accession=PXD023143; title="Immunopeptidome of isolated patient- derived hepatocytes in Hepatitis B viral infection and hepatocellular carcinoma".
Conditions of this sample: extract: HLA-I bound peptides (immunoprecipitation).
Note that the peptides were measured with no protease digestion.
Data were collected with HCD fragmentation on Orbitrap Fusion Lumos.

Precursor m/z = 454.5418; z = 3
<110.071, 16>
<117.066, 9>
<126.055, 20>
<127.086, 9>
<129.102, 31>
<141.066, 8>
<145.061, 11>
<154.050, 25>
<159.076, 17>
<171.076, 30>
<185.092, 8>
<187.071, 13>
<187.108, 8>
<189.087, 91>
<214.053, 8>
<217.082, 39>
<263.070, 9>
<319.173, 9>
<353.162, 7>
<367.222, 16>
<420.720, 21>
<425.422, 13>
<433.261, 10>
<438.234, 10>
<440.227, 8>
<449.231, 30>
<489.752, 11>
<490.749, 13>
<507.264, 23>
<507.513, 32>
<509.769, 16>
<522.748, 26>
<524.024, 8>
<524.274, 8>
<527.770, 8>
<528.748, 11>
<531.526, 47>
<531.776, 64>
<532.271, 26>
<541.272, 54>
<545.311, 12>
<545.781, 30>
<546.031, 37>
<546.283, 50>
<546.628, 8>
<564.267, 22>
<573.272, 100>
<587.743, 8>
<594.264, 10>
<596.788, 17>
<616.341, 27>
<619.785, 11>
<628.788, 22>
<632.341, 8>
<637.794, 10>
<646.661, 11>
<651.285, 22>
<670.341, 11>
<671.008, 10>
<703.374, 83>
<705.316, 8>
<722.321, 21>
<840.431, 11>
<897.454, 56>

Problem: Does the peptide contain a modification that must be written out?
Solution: Yes, the peptide bears oxidation on M4.

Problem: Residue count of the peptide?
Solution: 13 residues.

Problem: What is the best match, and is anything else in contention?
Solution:
- SETM(+15.99)GHSADRLAA 99%

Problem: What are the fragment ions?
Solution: imm(H) (110.071) | SA-H2O internal (141.066) | SA internal (159.076) | AD internal (187.071) | a2 (189.087) | b2 (217.082) | y8(2+) (420.720) | y9-H2O(2+) (440.227) | y9(2+) (449.231) | y10-CH4SO(2+) (490.749) | y10(2+) (522.748) | y11-CH4SO(2+) (541.272) | y11-H2O(2+) (564.267) | y11(2+) (573.272) | y6 (616.341) | y12-H2O(2+) (628.788) | y12(2+) (637.794) | y7 (703.374) | y8 (840.431) | y9 (897.454)

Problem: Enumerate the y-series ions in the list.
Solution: y6, y7, y8, y9, y10, y11 and y12.

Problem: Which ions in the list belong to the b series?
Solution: b2.

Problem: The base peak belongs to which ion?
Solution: m/z 573.272 is assigned as y11(2+), that is, the last 11 residues (TMGHSADRLAA), charge 2+.

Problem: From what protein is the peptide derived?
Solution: Trifunctional enzyme subunit beta, mitochondrial (HADHB, P55084), residues 220 to 232.